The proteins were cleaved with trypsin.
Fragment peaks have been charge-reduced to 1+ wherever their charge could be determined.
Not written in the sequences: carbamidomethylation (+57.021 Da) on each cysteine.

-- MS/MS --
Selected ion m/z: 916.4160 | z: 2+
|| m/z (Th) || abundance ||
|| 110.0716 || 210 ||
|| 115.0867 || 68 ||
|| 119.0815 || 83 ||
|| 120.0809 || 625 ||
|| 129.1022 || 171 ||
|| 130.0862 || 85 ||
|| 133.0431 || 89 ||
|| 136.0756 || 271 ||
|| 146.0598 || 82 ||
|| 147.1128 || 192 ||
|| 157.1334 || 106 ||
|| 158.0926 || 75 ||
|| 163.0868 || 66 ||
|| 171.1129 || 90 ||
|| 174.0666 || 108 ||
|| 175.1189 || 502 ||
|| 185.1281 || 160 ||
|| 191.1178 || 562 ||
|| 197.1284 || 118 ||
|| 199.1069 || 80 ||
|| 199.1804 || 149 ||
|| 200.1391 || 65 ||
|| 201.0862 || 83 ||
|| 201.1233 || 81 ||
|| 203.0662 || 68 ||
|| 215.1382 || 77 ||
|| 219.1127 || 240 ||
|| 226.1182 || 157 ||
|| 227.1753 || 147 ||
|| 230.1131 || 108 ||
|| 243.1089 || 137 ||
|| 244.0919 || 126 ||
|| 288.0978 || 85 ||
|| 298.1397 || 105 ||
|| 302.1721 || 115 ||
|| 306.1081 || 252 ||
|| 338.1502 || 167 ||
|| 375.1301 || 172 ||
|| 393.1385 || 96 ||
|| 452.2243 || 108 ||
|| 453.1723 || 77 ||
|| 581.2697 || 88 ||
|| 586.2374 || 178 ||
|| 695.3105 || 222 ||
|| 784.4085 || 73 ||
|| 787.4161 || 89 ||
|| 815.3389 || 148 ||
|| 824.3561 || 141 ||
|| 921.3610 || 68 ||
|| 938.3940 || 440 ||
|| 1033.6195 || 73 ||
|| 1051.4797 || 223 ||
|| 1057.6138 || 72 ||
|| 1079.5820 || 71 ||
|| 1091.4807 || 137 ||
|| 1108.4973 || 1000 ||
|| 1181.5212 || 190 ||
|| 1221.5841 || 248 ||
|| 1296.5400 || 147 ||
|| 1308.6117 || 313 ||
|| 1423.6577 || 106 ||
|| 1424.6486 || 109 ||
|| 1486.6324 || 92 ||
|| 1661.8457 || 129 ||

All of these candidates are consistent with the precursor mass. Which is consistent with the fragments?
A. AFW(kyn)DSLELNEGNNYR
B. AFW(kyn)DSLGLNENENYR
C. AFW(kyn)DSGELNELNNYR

B, namely AFW(kyn)DSLGLNENENYR. Looking at matched b and y ions, we get 7 for A, 12 for B and 6 for C.

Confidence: very likely
Assigned peaks:
- 175.12: y1+ +R
- 452.22: y3+ +NY
- 581.27: y4+ +E
- 695.31: y5+ +N
- 824.36: y6+ +E
- 938.39: y7+ +N
- 1051.48: y8+ +L
- 1108.50: y9+ +G
- 1221.58: y10+ +L
- 1308.61: y11+ +S
- 1423.66: y12+ +D
- 219.11: b2+ +AF
- 158.09: y1-NH3+
- 921.36: y7-NH3+
- 1091.48: y9-NH3+
- 191.12: a2+
- 171.11: int LG
- 201.12: int SL
- 203.07: int DS
- 244.09: int NE
- 306.11: int W(kyn)D
- 338.15: int FW(kyn)
- 375.13: int W(kyn)DS-H2O
- 393.14: int W(kyn)DS
- 120.08: imm(F)
- 136.08: imm(Y)